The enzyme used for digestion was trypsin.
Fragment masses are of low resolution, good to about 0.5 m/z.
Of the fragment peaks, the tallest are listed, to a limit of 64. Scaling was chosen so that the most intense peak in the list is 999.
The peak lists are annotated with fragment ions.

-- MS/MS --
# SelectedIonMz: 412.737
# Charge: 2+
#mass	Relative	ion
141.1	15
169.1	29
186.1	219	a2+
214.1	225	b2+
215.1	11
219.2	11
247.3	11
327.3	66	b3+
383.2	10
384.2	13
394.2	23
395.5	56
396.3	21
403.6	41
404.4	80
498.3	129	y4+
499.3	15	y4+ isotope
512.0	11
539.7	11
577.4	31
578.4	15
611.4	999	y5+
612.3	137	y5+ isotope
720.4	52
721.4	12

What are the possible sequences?
NVIGFFK
Estimated probability: 0.95

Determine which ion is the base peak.
Peak m/z 611.4 -> y5+: the last 5 residues (IGFFK), charge 1+.

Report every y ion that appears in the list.
y4 and y5.

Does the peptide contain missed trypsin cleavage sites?
Zero.